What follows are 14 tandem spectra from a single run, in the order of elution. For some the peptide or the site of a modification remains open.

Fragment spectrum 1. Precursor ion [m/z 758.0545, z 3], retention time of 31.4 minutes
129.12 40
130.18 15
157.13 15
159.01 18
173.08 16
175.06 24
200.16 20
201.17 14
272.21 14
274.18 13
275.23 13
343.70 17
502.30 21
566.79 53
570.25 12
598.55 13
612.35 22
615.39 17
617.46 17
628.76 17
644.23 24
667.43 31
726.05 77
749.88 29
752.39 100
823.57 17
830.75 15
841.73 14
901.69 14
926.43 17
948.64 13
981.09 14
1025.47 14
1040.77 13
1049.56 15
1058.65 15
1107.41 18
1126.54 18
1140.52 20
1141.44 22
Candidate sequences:
- RIAEAAWQVN(+0.98)ESTENIGARR [98%]
Mods: deamidation on N10
Bonds covered: 8 of 19
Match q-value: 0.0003
Residues whose order the peaks leave open: I2-A6, W7-Q8, S12-E14, N15-R19
Peaks accounted for:
- 129.12: a1
- 159.01: imm. W
- 175.06: y1
- 343.70: y6++
- 502.30: y9++
- 566.79: y10++
- 612.35: b6
- 615.39: y11-H2O++
- 752.39: p-H2O+++
- 830.75: y14++
- 926.43: b8
- 1025.47: b9
- 1049.56: b19++ or y19-H2O++
- 1058.65: y19++
- 1140.52: b10

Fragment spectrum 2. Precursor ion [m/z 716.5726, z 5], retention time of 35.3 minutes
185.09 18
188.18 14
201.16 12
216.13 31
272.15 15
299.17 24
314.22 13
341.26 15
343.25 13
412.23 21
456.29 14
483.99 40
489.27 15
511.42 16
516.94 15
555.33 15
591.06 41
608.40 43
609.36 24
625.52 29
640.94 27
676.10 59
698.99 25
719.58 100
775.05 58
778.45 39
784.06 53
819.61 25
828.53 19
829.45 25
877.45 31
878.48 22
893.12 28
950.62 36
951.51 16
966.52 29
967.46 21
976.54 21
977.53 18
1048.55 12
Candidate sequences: none found

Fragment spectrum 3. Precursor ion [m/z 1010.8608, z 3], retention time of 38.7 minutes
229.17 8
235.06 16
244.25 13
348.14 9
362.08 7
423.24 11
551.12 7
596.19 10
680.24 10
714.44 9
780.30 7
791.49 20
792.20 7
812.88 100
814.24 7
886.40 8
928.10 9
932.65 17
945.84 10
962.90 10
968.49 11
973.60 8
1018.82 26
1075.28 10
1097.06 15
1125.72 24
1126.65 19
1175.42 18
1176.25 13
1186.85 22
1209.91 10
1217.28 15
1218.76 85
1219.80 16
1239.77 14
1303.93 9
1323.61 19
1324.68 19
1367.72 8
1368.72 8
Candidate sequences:
- M(+15.99)FQQEVTITAPNGLHTRPAAQFVKEAK as its M+2 isotope [85%]
Mods: oxidation on M1
Bonds covered: 9 of 26
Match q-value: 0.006
Residues whose order the peaks leave open: M1-F2, P11-K27
Peaks accounted for:
- 423.24: b3
- 551.12: b4
- 680.24: b5
- 932.65: y17++
- 968.49: y18++
- 973.60: y9-H2O
- 1018.82: y19++
- 1075.28: y20++
- 1125.72: y21++
- 1175.42: y22++
- 1239.77: y23++
- 1303.93: y24++
- 1367.72: y25++

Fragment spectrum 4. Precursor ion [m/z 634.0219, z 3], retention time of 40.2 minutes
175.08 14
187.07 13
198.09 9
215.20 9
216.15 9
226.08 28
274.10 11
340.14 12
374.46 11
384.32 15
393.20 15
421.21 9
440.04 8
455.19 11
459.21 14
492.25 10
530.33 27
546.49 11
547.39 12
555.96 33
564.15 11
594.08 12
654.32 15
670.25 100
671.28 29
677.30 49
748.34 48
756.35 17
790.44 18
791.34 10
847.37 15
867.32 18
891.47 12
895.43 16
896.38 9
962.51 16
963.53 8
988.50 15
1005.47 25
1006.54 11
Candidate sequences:
- RQAVTNPQNTLFAIK(+43.01)R [90%]
Mods: carbamylation on K15
Bonds covered: 10 of 15
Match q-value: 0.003
Residues whose order the peaks leave open: R1-V4, T5-N6, I14-K15
Peaks accounted for:
- 175.08: y1
- 384.32: b7++
- 455.19: b4
- 459.21: y3
- 530.33: y4
- 555.96: b10++
- 670.25: b6
- 671.28: b6 iso1
- 677.30: y5
- 790.44: y6
- 791.34: y6 iso1
- 891.47: y7
- 895.43: b8
- 896.38: b8 iso1
- 988.50: y8-NH3
- 1005.47: y8
- 1006.54: y8 iso1

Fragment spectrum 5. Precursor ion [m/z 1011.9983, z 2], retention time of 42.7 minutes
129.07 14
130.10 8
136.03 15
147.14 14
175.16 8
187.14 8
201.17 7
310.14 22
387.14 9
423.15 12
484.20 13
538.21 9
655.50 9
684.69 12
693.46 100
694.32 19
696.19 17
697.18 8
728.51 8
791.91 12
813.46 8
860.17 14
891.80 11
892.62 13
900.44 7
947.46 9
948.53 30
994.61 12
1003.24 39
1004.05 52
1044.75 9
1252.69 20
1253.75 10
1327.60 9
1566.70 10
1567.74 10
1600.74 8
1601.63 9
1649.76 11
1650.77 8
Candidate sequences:
- Q(+0.98)WQERGNNLTVSADLYK [60%]
- QWQERGN(+0.98)NLTVSADLYK [20%]
Too few site-determining ions to place the modification firmly.
Peaks accounted for under the best match:
- 129.07: y1-H2O
- 136.03: imm. Y
- 147.14: y1
- 310.14: y2
- 423.15: y3
- 538.21: y4
- 696.19: y6
- 697.18: y6 iso1
- 900.44: b7
- 947.46: y16++
- 1003.24: p-H2O++
- 1327.60: b11
- 1600.74: b14
- 1601.63: b14 iso1

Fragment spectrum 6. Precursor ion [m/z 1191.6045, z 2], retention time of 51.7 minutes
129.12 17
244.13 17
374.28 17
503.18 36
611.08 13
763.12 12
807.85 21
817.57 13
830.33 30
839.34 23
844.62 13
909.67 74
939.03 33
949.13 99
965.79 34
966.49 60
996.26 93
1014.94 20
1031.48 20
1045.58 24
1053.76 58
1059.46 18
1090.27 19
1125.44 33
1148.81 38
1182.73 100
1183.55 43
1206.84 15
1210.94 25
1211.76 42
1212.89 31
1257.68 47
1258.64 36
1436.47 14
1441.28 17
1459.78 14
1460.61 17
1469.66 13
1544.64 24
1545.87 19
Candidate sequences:
- YIN(+0.98)DRHLPDKAIDVIDEAGAR [40%]
Peaks accounted for:
- 374.28: y4
- 503.18: y5
- 830.33: y8
- 996.26: y18++
- 1053.76: y19++
- 1125.44: b9
- 1182.73: p-H2O++
- 1257.68: y12
- 1258.64: y12 iso1
- 1469.66: y14

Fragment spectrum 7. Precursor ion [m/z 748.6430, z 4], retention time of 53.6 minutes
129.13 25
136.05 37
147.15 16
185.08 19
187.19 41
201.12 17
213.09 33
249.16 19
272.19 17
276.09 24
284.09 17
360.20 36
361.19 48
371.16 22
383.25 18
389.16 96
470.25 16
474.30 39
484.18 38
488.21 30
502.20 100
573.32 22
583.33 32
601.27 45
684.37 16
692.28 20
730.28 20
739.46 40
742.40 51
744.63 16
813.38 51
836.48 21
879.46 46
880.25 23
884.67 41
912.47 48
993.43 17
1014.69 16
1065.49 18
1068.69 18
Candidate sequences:
- AGGKTQTAPVATPQELANYDAIIFGTPTR as its M+3 isotope [75%]
Peaks accounted for:
- 129.13: b2
- 136.05: imm. Y
- 187.19: y3++
- 272.19: b6++
- 276.09: y2
- 474.30: y4
- 488.21: y9++
- 684.37: y12++
- 1065.49: b12-H2O

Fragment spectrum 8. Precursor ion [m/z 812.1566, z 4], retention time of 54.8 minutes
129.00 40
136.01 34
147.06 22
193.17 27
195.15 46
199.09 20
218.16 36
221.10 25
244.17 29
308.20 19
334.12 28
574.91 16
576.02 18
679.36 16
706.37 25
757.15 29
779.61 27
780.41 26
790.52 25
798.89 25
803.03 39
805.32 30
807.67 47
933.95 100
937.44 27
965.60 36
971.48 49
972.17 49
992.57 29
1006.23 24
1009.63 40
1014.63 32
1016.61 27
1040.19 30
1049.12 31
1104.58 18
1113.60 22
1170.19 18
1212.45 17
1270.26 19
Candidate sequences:
- GHLTLAIAELESGDDHSAQAVHTTVSQSLEK as its M+1 isotope [85%]
Mods: none
Bonds covered: 9 of 30
Residues whose order the peaks leave open: G1-H2, T4-I7, A8-E9, S12-H22, V25-E30
Peaks accounted for:
- 129.00: y1-H2O
- 147.06: y1
- 195.15: b2
- 308.20: b3
- 574.91: b11++
- 706.37: b7
- 790.52: y7
- 807.67: p-H2O++++
- 992.57: y9
- 1040.19: y20-H2O++
- 1049.12: y20++
- 1104.58: y21-H2O++
- 1113.60: y21++
- 1170.19: y22++
- 1270.26: y24++

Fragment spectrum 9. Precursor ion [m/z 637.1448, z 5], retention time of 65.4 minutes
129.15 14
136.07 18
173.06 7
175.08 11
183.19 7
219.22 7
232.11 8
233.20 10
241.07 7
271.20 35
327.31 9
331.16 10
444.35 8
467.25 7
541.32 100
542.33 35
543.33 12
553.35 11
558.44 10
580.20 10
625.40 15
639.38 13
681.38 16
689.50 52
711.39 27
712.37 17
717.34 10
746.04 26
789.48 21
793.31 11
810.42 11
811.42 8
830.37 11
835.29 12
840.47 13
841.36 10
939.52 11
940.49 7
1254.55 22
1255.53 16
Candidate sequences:
- FIEKPRHIEVQILGDQYGNILHLYER as its M+1 isotope [85%]
Mods: none
Bonds covered: 10 of 25
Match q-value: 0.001
Residues whose order the peaks leave open: F1-V10, G14-Q16, Y17-I20, Y24-E25
Peaks accounted for:
- 136.07: imm. Y
- 175.08: y1
- 233.20: a2
- 467.25: y3
- 580.20: y4
- 625.40: b10++
- 639.38: y10++
- 689.50: b11++
- 717.34: y5
- 746.04: b12++
- 789.48: y13++
- 830.37: y6

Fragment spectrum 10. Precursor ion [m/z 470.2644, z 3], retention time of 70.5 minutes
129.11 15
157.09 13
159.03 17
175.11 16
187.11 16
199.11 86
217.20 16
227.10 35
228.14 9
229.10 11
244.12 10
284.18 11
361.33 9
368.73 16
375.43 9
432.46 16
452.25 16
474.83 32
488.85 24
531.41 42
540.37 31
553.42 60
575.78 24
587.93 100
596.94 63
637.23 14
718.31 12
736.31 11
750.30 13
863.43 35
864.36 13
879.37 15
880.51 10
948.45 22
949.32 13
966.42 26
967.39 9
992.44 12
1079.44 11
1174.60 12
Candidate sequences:
- ILDDLRHLESVV [65%]
Peaks accounted for:
- 199.11: a2 or y2-H2O
- 217.20: y2
- 227.10: b2
- 229.10: b4++
- 432.46: b7++
- 488.85: b8++
- 553.42: b9++
- 587.93: b10-H2O++
- 596.94: b10++
- 637.23: b11-H2O++
- 863.43: b7
- 864.36: b7 iso1
- 1174.60: b10-H2O

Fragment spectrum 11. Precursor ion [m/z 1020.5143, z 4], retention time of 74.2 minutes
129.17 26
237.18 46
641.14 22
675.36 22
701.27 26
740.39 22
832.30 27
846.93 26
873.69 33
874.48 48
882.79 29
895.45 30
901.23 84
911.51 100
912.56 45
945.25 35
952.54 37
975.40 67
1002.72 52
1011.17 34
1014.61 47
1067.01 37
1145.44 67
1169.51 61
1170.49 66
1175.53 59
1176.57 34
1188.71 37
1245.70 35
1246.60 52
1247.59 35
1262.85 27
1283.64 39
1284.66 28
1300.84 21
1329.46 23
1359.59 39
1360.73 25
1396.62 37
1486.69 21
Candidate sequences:
- RWSDGLHQAVEAKEGVQIQNENQTLASITFQNYFR as its M+1 isotope [75%]
- RWSDGLHQAVEAKEGVEIQNENQTLASITFQNYFR [10%]
Another sequence also explains some of the peaks.
Peaks accounted for under the best match:
- 129.17: a1
- 873.69: b23+++
- 874.48: y6
- 882.79: b16++
- 975.40: y7
- 1002.72: b18++
- 1067.01: b19++
- 1175.53: y9
- 1176.57: y9 iso1
- 1188.71: b21++
- 1245.70: b22++
- 1246.60: y10
- 1247.59: y10 iso1
- 1300.84: y22++ or b23-H2O++
- 1359.59: y11
- 1360.73: y11 iso1
- 1486.69: b27-H2O++

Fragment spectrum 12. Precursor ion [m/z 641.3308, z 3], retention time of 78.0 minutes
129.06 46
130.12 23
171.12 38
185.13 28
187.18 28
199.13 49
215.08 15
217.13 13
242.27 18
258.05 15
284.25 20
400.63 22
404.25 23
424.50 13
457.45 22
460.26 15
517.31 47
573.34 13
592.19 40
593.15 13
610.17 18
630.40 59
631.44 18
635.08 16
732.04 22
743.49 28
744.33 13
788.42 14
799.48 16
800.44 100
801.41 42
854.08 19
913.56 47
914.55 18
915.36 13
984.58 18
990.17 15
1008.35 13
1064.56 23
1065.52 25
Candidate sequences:
- EKNGSFLHAAESVFKEK as its M+1 isotope [30%]
- EKN(+0.98)GSFLHAAESVFKEK [25%]
Deamidation and a 13C precursor both add about 1 Da.
Peaks accounted for under the best match:
- 129.06: y1-H2O
- 215.08: b4++
- 404.25: y3
- 457.45: b8++
- 517.31: y14+++
- 573.34: y10++
- 635.08: p-H2O+++
- 913.56: b8
- 914.55: b8 iso1
- 984.58: b9

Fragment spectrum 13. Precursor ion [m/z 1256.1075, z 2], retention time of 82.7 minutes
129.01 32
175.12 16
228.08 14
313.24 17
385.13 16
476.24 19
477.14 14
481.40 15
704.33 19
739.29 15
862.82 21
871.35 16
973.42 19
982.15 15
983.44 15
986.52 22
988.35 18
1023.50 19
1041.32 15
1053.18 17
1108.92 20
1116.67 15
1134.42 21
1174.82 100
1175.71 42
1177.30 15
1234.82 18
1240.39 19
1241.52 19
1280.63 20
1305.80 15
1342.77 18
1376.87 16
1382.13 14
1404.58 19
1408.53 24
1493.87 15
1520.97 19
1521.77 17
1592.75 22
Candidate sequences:
- FSSQGEIVAALQEQGFDN(+0.98)INQSK [35%]
- FSSQGEIVAALQEQGFDNIN(+0.98)QSK [25%]
- FSSQGEIVAALQEQGFDNINQ(+0.98)SK [25%]
Too few site-determining ions to place the modification firmly.
Peaks accounted for under the best match:
- 129.01: y1-H2O
- 476.24: y4
- 704.33: y6
- 973.42: b10-NH3
- 1023.50: y9
- 1134.42: y10-NH3
- 1280.63: y11
- 1408.53: y12
- 1592.75: y14

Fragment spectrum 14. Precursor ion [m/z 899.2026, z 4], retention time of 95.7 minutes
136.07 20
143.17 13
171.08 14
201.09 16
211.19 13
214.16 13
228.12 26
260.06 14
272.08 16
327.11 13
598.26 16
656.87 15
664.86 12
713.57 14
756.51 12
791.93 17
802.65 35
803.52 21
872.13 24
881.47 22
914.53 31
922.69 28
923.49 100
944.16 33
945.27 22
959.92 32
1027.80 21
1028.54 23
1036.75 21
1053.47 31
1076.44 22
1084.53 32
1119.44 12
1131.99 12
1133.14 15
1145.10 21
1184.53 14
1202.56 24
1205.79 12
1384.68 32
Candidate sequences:
- SLIAGHMTEIMQLLN(+0.98)LDLADDSLM(+15.99)ETPHRIAK [15%]
- SLIAGHMTEIMQLLNLDLADDSLM(+15.99)ETPHR(+0.98)IAK [15%]
- SLIAGHMTEIMQ(+0.98)LLNLDLADDSLM(+15.99)ETPHRIAK [10%]
- SLIAGHMTEIMQLLNLDLADDSLM(+15.99)ETPHRIAK as its M+1 isotope [5%]
Peaks accounted for under the best match:
- 201.09: b2
- 656.87: b12++
- 713.57: b13++
- 914.53: y16++
- 1028.54: y18++
- 1036.75: b28+++
- 1053.47: b10
- 1131.99: y30+++
- 1184.53: b11
- 1205.79: y21++

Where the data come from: Protease for the digest: trypsin. Instrument and fragmentation method: Orbitrap Fusion, HCD. Fragment tolerance: 0.5 m/z.